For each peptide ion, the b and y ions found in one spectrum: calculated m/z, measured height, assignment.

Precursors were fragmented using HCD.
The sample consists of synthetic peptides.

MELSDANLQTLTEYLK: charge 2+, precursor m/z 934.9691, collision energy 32
(147.113,16) "y1", (260.197,13) "y2", (261.090,100) "b2",
(374.174,22) "b3", (423.260,17) "y3", (461.206,5) "b4",
(552.303,13) "y4", (576.233,5) "b5", (647.271,2) "b6",
(653.350,27) "y5", (761.313,4) "b7", (766.435,14) "y6",
(867.482,31) "y7", (874.398,4) "b8", (995.541,33) "y8",
(1108.625,22) "y9", (1222.668,23) "y10", (1293.705,17) "y11",
(1408.732,14) "y12", (1495.764,26) "y13", (1608.848,6) "y14"

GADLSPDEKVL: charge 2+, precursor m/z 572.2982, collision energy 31
(129.066,29) "b2", (132.102,18) "y1", (231.170,5) "y2",
(244.093,100) "b3", (350.697,23) "y6²⁺", (357.177,11) "b4",
(359.265,14) "y3", (394.213,11) "y7²⁺", (444.209,36) "b5",
(488.308,15) "y4", (603.335,6) "y5", (700.388,90) "y6",
(787.420,57) "y7", (900.504,9) "y8", (913.426,6) "b9",
(1012.495,13) "b10", (1015.531,8) "y9"

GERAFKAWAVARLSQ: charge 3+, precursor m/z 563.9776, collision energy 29
(147.076,23) "y1", (234.108,3) "y2", (345.190,7) "b6²⁺",
(380.709,30) "b7²⁺", (465.761,7) "y8²⁺", (473.748,30) "b8²⁺",
(503.294,7) "y4", (509.267,23) "b9²⁺", (558.801,10) "b10²⁺",
(561.278,23) "b5", (574.331,47) "y5", (672.370,3) "b12²⁺",
(673.399,73) "y6", (689.373,33) "b6", (728.912,3) "b13²⁺",
(744.436,100) "y7", (760.410,37) "b7", (930.516,23) "y8",
(1001.553,10) "y9"

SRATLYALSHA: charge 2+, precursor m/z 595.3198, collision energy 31
(227.114,83) "y2", (244.140,4) "b2", (314.146,43) "y3",
(382.208,7) "b7²⁺", (427.230,9) "y4", (438.751,4) "b8²⁺",
(482.267,6) "b9²⁺", (498.267,11) "y5", (529.309,10) "b5",
(550.796,28) "b10²⁺", (661.330,6) "y6", (692.373,14) "b6",
(763.410,27) "b7", (876.494,53) "b8", (946.499,17) "y9",
(963.526,100) "b9"

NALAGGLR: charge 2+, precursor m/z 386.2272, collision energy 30
(175.119,13) "y1", (186.087,34) "b2", (299.171,24) "b3",
(345.224,5) "y3", (402.246,40) "y4", (473.283,100) "y5",
(586.367,72) "y6", (657.404,8) "y7"

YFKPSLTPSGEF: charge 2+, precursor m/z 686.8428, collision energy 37
(166.086,100) "y1", (295.129,4) "y2", (311.139,11) "b2",
(352.150,4) "y3", (419.229,1) "b7²⁺", (439.182,6) "y4",
(439.234,4) "b3", (536.235,53) "y5", (604.303,3) "b11²⁺",
(605.311,2) "y11²⁺", (623.319,7) "b5", (637.283,9) "y6",
(736.403,9) "b6", (837.451,20) "b7", (934.452,4) "y9",
(1062.547,6) "y10", (1078.557,2) "b10", (1207.599,1) "b11"

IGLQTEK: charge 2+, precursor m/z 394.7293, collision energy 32
(147.113,10) "y1", (171.113,13) "b2", (276.155,8) "y2",
(377.203,28) "y3", (505.262,11) "y4", (618.346,16) "y5",
(675.367,100) "y6"

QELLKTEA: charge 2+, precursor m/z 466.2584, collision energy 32
(219.098,6) "y2", (258.108,29) "b2", (320.145,22) "y3",
(371.193,15) "b3", (421.735,25) "b7²⁺", (448.240,100) "y4",
(484.277,7) "b4", (561.324,62) "y5", (674.408,31) "y6"

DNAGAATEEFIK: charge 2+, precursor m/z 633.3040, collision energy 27
(147.113,10) "y1", (230.077,100) "b2", (260.197,7) "y2",
(301.114,27) "b3", (358.136,16) "b4", (407.265,9) "y3",
(429.173,13) "b5", (500.210,4) "b6", (518.769,3) "y10²⁺",
(536.308,9) "y4", (665.350,14) "y5", (766.398,49) "y6",
(837.435,93) "y7", (908.472,36) "y8", (965.494,100) "y9",
(1036.531,45) "y10"

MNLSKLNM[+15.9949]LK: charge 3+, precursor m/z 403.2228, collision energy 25
(147.113,11) "y1", (246.091,19) "b2", (260.197,4) "y2",
(317.683,1) "y5²⁺", (359.175,1) "b3", (381.731,11) "y6²⁺",
(407.232,3) "y3", (425.247,43) "y7²⁺", (481.789,53) "y8²⁺",
(521.275,14) "y4", (538.810,100) "y9²⁺", (634.359,23) "y5",
(762.454,9) "y6", (849.486,26) "y7"

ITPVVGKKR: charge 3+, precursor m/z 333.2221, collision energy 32
(175.119,78) "y1", (215.139,7) "b2", (244.669,4) "y4²⁺",
(294.203,10) "y5²⁺", (303.214,6) "y2", (343.737,6) "y6²⁺",
(392.264,15) "y7²⁺", (431.309,4) "y3", (488.330,50) "y4",
(587.399,100) "y5", (686.467,40) "y6"